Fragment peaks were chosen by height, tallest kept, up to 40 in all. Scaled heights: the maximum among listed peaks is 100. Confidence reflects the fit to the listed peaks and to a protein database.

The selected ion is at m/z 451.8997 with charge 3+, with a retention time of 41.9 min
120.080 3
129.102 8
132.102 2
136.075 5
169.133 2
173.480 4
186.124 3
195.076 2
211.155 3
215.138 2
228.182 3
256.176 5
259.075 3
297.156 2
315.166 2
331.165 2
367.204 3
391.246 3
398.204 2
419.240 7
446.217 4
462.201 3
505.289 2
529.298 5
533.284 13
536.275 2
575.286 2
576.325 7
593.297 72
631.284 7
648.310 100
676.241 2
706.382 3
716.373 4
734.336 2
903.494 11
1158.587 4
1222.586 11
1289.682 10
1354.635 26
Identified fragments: {"648.310": "b5", "593.297": "y5", "533.284": "b4", "1222.586": "b10", "419.240": "b3", "631.284": "b5-NH3", "136.075": "Y immonium", "256.176": "b2", "529.298": "y5-CH4SO", "1158.587": "b10-CH4SO", "186.124": "internal GK", "391.246": "a3", "462.201": "internal GKEM[+15.9949]", "120.080": "b2-NH3++", "706.382": "y6", "228.182": "a2", "132.102": "y1", "536.275": "y4", "297.156": "internal GKE-H2O", "575.286": "y5-H2O", "315.166": "internal GKE", "505.289": "a4", "215.138": "y2-CH4SO"}
Peptide: RVYNDIGKEM[+15.9949]L - 0.99
Formula: C58H96N16O19S | Calculated monoisotopic mass: 1352.6758 Da | Mass error: +1.1 ppm | Explained intensity: 73% | Organism: Homo sapiens | Neutral mass: 1352.677 Da | Order not fixed by the main ion series: R1-V2, K8-M10

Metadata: Source species: Homo sapiens. Conditions of this sample: run type: fraction series; strain: SK-N-MC expressing HLA-A*02:01; material: cells; health: Ewing sarcoma; treatment: untreated; extract: HLA class I peptides (bb7.2 immunoprecipitation); fraction: 10. There was no protease digestion in this experiment. For these measurements the instrument was Orbitrap Fusion.